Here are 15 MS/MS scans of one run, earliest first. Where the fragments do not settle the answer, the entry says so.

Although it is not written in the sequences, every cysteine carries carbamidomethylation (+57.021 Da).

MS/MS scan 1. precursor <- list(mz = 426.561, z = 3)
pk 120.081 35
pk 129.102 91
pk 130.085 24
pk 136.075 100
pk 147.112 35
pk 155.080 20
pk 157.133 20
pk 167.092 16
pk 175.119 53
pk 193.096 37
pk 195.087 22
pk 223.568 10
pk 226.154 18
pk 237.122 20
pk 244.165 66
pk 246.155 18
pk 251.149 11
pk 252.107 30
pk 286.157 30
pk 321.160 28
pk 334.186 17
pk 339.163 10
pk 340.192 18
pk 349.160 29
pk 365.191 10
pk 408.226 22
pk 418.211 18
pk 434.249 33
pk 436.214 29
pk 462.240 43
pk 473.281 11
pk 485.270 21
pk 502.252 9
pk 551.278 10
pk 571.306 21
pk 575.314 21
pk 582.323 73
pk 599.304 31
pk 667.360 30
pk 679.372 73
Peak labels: y1 +K 147.112 | y2 +P 244.165 | y5 +GPS 485.270 | y6 +P 582.323 | y7 +P 679.372 | y7++ 340.192 | b2 +PG 155.080 | b4 +GH 349.160 | b5 +L 462.240 | b6 +H 599.304 | y1-H2O 129.102 | y1-NH3 130.085 | y2-H2O 226.154 | a5 434.249 | a6 571.306 | internal GGH 252.107 | internal PGPS 339.163 | internal GGHL 365.191 | internal PPGPS 436.214
Peptide matches:
1. PGGHLHPPGPSPK	near certain

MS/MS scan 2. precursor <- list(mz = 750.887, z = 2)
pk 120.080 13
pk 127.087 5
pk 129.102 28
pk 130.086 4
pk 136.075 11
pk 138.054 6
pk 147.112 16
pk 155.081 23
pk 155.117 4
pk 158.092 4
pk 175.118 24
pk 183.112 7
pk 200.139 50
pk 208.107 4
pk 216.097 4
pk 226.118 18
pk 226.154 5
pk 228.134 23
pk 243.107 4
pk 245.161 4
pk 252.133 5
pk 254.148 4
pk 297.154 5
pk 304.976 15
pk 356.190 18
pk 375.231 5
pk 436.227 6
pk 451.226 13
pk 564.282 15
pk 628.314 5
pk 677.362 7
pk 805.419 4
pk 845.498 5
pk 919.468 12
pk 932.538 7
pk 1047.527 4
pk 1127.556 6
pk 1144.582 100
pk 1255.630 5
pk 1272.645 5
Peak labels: y1 +R 175.118 | y3 +FN 436.227 | y4 +Q 564.282 | y5 +L 677.362 | y6 +Q 805.419 | y7 +N 919.468 | y8 +Q 1047.527 | y9 +P 1144.582 | y10 +Q 1272.645 | b2 +NL 228.134 | b3 +Q 356.190 | y1-NH3 158.092 | y9-NH3 1127.556 | y10-NH3 1255.630 | y10-NH3++ 628.314 | a2 200.139 | internal QP 226.118 | internal QN 243.107 | F immonium 120.080
Peptide matches:
1. NLQPQNQLQFNR with an M+1 precursor	near certain

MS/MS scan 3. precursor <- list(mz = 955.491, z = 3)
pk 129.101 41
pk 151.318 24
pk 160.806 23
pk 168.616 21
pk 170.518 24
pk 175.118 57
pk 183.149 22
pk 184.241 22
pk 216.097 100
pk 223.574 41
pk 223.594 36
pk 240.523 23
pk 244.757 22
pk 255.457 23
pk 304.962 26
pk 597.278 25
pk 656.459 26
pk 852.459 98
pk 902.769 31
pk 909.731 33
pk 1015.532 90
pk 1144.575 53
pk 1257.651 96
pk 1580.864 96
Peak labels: y1 +R 175.118 | y7 852.459 | y8 +Y 1015.532 | y9 +E 1144.575 | y10 +L 1257.651 | y13 +PLL 1580.864 | b2 +SQ 216.097
Peptide matches:
1. SQQTYHSQHGKPLLLEYGHQELLR with an M+2 precursor	very likely

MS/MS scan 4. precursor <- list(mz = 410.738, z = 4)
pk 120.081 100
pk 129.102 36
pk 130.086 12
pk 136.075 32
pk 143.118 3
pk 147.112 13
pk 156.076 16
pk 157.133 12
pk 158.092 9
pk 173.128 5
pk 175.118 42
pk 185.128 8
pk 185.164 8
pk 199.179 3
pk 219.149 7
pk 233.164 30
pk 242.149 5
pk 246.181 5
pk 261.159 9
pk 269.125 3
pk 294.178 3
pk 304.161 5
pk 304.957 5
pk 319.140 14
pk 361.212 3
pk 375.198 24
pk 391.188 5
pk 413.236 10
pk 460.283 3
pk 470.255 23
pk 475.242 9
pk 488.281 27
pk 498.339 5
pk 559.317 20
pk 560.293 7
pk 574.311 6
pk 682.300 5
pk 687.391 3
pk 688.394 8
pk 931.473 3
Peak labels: y1 +R 175.118 | y2 +E 304.161 | y3 +A 375.198 | y4 +L 488.281 | y5++ +V 294.178 | b6 688.394 | b7++ +H 413.236 | b8++ +N 470.255 | y1-NH3 158.092 | internal LA-CO 157.133 | internal LA 185.128 | internal FL-CO 233.164 | internal FL 261.159 | F immonium 120.081
Peptide matches:
1. KAFLVEHNLVLAER with an M+1 precursor	near certain

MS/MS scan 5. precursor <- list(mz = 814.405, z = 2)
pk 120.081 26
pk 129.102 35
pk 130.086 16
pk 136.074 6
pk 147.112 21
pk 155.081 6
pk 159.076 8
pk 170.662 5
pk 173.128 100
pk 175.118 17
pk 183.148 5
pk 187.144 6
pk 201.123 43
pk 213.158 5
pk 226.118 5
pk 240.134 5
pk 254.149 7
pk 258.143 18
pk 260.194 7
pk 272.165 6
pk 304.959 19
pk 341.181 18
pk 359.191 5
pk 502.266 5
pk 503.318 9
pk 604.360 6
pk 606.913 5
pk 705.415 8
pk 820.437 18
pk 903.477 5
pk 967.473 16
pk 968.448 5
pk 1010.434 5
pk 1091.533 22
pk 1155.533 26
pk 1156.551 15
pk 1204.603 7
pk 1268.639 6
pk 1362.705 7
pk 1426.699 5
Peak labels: y1 +K 147.112 | y2 +L 260.194 | y5 +GSV 503.318 | y6 +T 604.360 | y7 +T 705.415 | y8 +D 820.437 | y9 +M(ox) 967.473 | y11 +GM 1155.533 | y14 +GTL 1426.699 | b2 +TV 201.123 | b3 +G 258.143 | b4 +T 359.191 | y1-H2O 129.102 | y1-NH3 130.086 | y9-CH4SO 903.477 | y11-CH4SO 1091.533 | b3-H2O 240.134 | b4-H2O 341.181 | a2 173.128 | internal GT 159.076 | internal VL 213.158
Peptide matches:
1. TVGTLGMM(ox)DTTGSVLK with an M+1 precursor	very likely

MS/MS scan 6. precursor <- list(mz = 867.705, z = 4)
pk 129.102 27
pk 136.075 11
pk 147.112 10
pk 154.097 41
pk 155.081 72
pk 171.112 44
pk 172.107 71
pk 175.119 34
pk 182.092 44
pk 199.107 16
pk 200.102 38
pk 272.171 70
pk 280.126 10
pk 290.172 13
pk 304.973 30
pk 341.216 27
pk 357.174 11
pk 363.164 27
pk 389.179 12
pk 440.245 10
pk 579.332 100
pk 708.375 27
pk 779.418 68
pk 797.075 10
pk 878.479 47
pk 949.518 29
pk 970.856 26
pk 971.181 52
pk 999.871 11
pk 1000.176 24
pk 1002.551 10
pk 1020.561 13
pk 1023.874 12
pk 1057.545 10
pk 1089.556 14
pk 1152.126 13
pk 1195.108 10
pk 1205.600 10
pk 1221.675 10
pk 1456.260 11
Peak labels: y1 +R 175.119 | y5 579.332 | y5++ 290.172 | y6 +E 708.375 | y7 +A 779.418 | y8 +V 878.479 | y9 +A 949.518 | y10 +A 1020.561 | y14+++ 440.245 | y20++ 1002.551 | y23++ +AVE 1152.126 | y30+++ 970.856 | y31+++ +S 999.871 | y34+++ +PTA 1089.556 | b2 +QA 200.102 | b2-H2O 182.092 | b3-NH3 280.126 | a2 172.107 | internal PG 155.081 | internal AV 171.112 | internal PT 199.107 | internal PTAS 357.174 | Y immonium 136.075
Peptide matches:
1. QAPTASPASSAGHAVEVRPGLYLGGAAAVAEPGHLR with an M+2 precursor	very likely

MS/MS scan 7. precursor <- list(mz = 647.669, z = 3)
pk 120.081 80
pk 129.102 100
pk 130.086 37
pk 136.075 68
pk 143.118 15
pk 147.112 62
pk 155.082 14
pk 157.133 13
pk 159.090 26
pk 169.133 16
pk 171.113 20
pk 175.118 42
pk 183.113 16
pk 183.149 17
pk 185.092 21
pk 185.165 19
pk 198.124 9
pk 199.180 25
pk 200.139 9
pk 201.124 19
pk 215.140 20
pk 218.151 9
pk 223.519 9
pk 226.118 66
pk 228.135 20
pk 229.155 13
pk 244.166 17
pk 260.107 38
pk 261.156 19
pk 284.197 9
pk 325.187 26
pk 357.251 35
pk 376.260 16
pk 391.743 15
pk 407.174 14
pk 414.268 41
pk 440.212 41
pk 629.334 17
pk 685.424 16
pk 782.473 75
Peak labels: y1 +K 147.112 | y2 +N 261.156 | y6 685.424 | y7 +P 782.473 | y7++ 391.743 | b2 +MQ 260.107 | b3 +F 407.174 | y1-H2O 129.102 | y1-NH3 130.086 | internal PQV 325.187 | internal PQVD 440.212 | F immonium 120.081
Peptide matches:
1. MQFPQVDPSQPPLTINK with an M+1 precursor	very likely

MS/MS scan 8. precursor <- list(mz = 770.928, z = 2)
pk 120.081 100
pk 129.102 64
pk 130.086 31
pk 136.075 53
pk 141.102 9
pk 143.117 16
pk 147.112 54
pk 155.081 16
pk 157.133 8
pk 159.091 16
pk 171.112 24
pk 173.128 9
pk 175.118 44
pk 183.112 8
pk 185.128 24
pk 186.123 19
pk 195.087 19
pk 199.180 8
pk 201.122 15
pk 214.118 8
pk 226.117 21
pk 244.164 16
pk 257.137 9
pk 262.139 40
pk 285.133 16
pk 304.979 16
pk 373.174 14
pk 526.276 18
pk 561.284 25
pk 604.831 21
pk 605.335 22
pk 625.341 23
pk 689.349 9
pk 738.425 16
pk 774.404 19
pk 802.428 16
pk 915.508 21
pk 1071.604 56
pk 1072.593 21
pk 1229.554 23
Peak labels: y1 +K 147.112 | y2 +D 262.139 | y5 +GLE 561.284 | y6 +Q 689.349 | y7 +L 802.428 | y8 +L 915.508 | y10 +GV 1071.604 | y11++ +H 604.831 | b2 +LA 185.128 | b5 +FHG 526.276 | b6 +V 625.341 | b7 +L 738.425 | y1-H2O 129.102 | y1-NH3 130.086 | y3-H2O 373.174 | a2 157.133 | internal GL-CO 143.117 | internal GL 171.112 | internal HG 195.087 | internal FH-CO 257.137 | internal FH 285.133 | F immonium 120.081 | y11++ M+1 605.335
Peptide matches:
1. LAFHGVLLQGLEDK with an M+1 precursor	near certain

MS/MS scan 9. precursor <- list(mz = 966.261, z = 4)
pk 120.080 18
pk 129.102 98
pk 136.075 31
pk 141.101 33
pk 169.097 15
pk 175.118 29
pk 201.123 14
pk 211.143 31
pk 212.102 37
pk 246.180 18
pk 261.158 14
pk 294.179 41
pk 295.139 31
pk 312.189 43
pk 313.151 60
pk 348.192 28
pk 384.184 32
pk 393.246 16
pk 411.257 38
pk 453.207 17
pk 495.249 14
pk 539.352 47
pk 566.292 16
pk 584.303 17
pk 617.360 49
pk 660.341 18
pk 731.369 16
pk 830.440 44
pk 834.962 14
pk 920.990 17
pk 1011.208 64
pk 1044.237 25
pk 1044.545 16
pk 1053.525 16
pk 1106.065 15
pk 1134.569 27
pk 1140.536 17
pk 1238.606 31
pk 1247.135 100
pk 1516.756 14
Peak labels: y2 +VK 246.180 | y5 +KNE 617.360 | y15++ 834.962 | y17++ +GD 920.990 | y21++ 1106.065 | y22++ +G 1134.569 | y24++ +PQ 1247.135 | y29+++ 1011.208 | y30+++ +V 1044.237 | b2 +AP 169.097 | b4 +NT 384.184 | b6 +SL 584.303 | b7 +F 731.369 | b8 +V 830.440 | y1-H2O 129.102 | y24-NH3++ 1238.606 | b5-H2O 453.207 | b6-H2O 566.292 | a2 141.101 | internal SL 201.123 | internal PL 211.143 | internal PN 212.102 | internal LF 261.158 | internal PLT-H2O 294.179 | internal PNT-H2O 295.139 | internal PLT 312.189 | internal PNT 313.151 | internal SLF 348.192 | internal VPLT 411.257 | internal PLTVK 539.352 | F immonium 120.080
Peptide matches:
1. APNTSLFVPLTVKPQGPSADGDVGAELTRPLDKNEVK with an M+1 precursor	very likely

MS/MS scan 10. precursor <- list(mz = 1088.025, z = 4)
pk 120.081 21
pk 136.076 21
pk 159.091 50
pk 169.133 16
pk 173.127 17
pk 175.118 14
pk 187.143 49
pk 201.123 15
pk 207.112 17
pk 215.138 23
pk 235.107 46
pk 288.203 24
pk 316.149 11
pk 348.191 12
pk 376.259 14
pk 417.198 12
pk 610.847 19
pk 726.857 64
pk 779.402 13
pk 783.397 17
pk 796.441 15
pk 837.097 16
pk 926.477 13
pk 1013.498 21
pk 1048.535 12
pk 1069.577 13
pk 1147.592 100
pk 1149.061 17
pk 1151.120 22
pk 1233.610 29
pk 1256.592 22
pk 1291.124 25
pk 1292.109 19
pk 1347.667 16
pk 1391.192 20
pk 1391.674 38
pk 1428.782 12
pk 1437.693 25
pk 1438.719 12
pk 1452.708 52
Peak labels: y1 +R 175.118 | y10++ 610.847 | y14++ 796.441 | y18++ 1048.535 | y20++ +PT 1147.592 | y22++ +GD 1233.610 | y23++ +D 1291.124 | y24++ +L 1347.667 | y25++ +S 1391.192 | b2 +TL 215.138 | b4 +SD 417.198 | b39+++ 1391.674 | y26-H2O++ 1438.719 | a2 187.143 | internal LS-CO 173.127 | internal LS 201.123 | internal SF-CO 207.112 | internal SF 235.107 | internal LSD 316.149 | F immonium 120.081 | W immonium 159.091
Peptide matches:
1. TLSDISNASSSFGWLSLDGDPTNFNEGSQVPERPPKPFPR with an M+2 precursor	very likely

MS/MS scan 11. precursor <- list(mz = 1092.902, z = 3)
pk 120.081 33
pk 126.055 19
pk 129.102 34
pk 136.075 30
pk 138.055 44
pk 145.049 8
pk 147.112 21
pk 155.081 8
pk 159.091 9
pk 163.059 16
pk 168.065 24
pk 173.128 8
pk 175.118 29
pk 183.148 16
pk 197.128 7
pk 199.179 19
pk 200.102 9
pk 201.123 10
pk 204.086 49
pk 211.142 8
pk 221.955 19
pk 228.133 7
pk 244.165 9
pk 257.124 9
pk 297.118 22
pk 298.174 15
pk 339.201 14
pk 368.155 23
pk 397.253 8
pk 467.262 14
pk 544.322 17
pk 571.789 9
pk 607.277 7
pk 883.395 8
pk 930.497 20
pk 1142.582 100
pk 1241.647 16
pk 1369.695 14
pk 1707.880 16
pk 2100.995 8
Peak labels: y1 +K 147.112 | y3 +HL 397.253 | y4 +F 544.322 | y8 930.497 | y10 +PD 1142.582 | y10++ 571.789 | y11 +V 1241.647 | y12 +Q 1369.695 | y15 +PLQ 1707.880 | b2 +QA 200.102 | y1-H2O 129.102 | b3-NH3 297.118 | b4-NH3 368.155 | internal SL-CO 173.128 | internal PL-CO 183.148 | internal VP 197.128 | internal SL 201.123 | internal PL 211.142 | internal VQ 228.133 | internal QQ 257.124 | internal SPL 298.174 | internal PLQ 339.201 | internal PLQQ 467.262 | F immonium 120.081
Peptide matches:
1. QANAASVQGQSLLGGVSPLQQVPDSALDFHLK with an M+1 precursor	very likely

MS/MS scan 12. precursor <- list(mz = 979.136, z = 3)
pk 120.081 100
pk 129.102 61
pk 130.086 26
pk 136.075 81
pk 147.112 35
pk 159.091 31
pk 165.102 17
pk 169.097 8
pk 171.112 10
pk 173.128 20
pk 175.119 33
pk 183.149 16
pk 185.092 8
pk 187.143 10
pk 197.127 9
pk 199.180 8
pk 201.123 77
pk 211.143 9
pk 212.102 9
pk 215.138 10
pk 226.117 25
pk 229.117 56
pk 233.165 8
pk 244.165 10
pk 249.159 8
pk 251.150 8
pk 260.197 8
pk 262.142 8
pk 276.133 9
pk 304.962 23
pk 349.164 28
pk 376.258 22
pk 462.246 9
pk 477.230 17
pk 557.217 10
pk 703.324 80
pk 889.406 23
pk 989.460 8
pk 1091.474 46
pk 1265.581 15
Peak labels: y1 +K 147.112 | y2 +D 262.142 | y4 +QS 477.230 | y6 +PE 703.324 | y7 +W 889.406 | y9 +AM 1091.474 | b2 +DL 229.117 | y1-H2O 129.102 | y1-NH3 130.086 | a2 201.123 | internal VA 171.112 | internal IP-CO 183.149 | internal IP 211.143 | internal PN 212.102 | internal HL 251.150 | internal PNH 349.164 | internal IPNH 462.246 | internal PEQSD 557.217 | Y immonium 136.075 | W immonium 159.091
Peptide matches:
1. DLIPNHLSYYIYNHVAMWPEQSDK with an M+2 precursor	very likely

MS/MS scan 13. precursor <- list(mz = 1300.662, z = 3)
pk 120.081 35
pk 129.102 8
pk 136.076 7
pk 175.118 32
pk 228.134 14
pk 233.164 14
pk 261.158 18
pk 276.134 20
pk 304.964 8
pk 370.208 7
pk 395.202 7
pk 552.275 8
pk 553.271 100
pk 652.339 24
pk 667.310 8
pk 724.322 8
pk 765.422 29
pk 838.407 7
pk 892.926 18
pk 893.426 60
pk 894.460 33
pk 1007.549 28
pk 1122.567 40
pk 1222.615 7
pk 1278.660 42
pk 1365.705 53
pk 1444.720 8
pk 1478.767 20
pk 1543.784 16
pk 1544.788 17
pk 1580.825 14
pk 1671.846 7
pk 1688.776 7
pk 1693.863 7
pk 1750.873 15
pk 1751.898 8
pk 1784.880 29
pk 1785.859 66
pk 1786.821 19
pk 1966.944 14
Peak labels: y1 +R 175.118 | y3 +GY 395.202 | y5 +GT 553.271 | y6 +V 652.339 | y7 +L 765.422 | y8 +E 894.460 | y9 +I 1007.549 | y10 +D 1122.567 | y12 +GV 1278.660 | y13 +S 1365.705 | y14 +L 1478.767 | y16 +NT 1693.863 | y17 +G 1750.873 | y19 +SE 1966.944 | b14 1444.720 | b15 +V 1543.784 | b16 +Q 1671.846 | internal VQ 228.134 | internal FL-CO 233.164 | internal FL 261.158 | internal QF 276.134 | internal GPSK 370.208 | F immonium 120.081 | Y immonium 136.076 | b15 M+1 1544.788
Peptide matches:
1. FDLSEGPSKPTTLAVQFLSEGNTLSGVDIELVGTGYR with an M+2 precursor	very likely

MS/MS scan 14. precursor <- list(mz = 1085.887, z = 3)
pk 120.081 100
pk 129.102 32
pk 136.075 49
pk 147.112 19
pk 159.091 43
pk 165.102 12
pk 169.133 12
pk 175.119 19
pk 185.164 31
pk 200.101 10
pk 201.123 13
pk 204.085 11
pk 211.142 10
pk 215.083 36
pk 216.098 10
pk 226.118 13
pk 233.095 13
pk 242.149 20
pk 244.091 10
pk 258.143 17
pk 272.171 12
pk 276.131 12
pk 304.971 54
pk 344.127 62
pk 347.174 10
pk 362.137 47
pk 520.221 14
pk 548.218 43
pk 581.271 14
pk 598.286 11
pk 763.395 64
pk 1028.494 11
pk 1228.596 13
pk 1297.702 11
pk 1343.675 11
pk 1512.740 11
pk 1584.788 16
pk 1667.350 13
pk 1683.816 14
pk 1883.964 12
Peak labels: y1 +K 147.112 | y6 763.395 | y11 1343.675 | y13 +LQ 1584.788 | y16 +SIV 1883.964 | y22++ 1297.702 | b2 +MT 233.095 | b3 +E 362.137 | b4 +W 548.218 | y1-H2O 129.102 | y2-H2O 258.143 | b2-H2O 215.083 | b3-H2O 344.127 | a4 520.221 | internal LS 201.123 | internal QD-CO 216.098 | internal QP 226.118 | internal IQ 242.149 | internal QD 244.091 | Y immonium 136.075 | W immonium 159.091
Peptide matches:
1. MTEWIQQNNILSIVLQDSLHQPQYVEK with an M+1 precursor	very likely

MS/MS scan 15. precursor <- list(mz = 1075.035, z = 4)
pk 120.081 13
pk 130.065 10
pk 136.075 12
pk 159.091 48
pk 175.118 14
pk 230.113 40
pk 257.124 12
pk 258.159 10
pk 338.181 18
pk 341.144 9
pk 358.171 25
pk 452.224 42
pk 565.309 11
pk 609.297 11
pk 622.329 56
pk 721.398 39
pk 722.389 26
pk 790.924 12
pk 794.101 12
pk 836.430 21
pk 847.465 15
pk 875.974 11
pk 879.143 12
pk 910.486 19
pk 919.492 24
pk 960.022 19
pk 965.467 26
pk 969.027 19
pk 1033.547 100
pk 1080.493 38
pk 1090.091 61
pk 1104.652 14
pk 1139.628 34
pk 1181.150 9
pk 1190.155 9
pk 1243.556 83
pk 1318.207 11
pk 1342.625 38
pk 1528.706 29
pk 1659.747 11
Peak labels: y1 +R 175.118 | y2 +Y 338.181 | y3 +N 452.224 | y4 +I 565.309 | y5 +G 622.329 | y6 +V 721.398 | y7 +D 836.430 | y8 +E 965.467 | y9 +D 1080.493 | y10 +Y 1243.556 | y11 +V 1342.625 | y12 +W 1528.706 | y13 +M 1659.747 | b2 +TQ 230.113 | b5 +LEH 609.297 | b9 1104.652 | b13++ 790.924 | b14++ +I 847.465 | b15++ +G 875.974 | b16++ +S 919.492 | b17++ +V 969.027 | b18++ +E 1033.547 | b19++ +L 1090.091 | b20++ +V 1139.628 | b21++ +T 1190.155 | b23++ +QQ 1318.207 | b23+++ 879.143 | b16-H2O++ 910.486 | b17-H2O++ 960.022 | b21-H2O++ 1181.150 | internal QQ 257.124 | internal TQQ 358.171 | Y immonium 136.075 | W immonium 159.091
Peptide matches:
1. TQLEHILLRPDTYIGSVELVTQQMWVYDEDVGINYR with an M+3 precursor	toss-up
2. TQLEHILLRPDTYIGSVELVTQ(deam)QMWVYDEDVGINYR with an M+2 precursor	long shot
3. TQLEHILLRPDTYIGSVELVTQQ(deam)MWVYDEDVGINYR with an M+2 precursor	long shot
A deamidated peptide is hard to tell from a heavier isotope of the unmodified one.

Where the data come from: Organism: Mus musculus. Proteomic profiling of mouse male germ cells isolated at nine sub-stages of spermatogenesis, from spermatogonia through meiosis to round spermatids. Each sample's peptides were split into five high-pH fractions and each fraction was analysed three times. The sample: material: male germ cells; fraction: fraction 4. The digest was prepared with trypsin. The spectra come from Q Exactive HF, and fragmentation was by HCD.